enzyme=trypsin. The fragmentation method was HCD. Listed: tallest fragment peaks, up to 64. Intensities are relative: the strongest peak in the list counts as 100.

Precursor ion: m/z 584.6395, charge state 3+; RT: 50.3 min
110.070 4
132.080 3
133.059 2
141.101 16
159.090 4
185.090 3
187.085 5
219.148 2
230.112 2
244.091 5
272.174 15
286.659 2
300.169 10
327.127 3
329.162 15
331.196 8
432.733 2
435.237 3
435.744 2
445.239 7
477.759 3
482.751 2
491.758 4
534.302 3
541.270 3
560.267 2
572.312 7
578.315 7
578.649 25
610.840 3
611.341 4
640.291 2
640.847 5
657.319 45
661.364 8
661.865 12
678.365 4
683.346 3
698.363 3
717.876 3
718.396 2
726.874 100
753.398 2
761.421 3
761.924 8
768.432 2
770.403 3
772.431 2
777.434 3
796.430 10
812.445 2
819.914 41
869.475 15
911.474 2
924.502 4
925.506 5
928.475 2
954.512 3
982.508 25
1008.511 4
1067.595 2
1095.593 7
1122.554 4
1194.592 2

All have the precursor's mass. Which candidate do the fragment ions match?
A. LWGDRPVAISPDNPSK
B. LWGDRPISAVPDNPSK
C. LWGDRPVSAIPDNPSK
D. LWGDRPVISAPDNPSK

C; LWGDRPVSAIPDNPSK.

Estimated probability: 0.99
Ion assignments: {"Imm-W": 159.09, "int PS": 185.09, "a(2)": 272.17, "b(2)": 300.17, "int PDN": 327.13, "y(6)++": 329.16, "y(3)": 331.20, "y(4)": 445.24, "b(9)-H2O++": 482.75, "b(9)++": 491.76, "y(5)": 560.27, "y(6)-NH3": 640.29, "y(12)++": 640.85, "y(6)": 657.32, "y(13)++": 698.36, "y(14)-H2O++": 717.88, "y(14)++": 726.87, "y(7)": 770.40, "y(15)++": 819.91, "b(8)": 911.47, "y(9)": 928.48, "a(9)": 954.51, "b(9)": 982.51, "a(10)": 1067.60, "b(10)": 1095.59}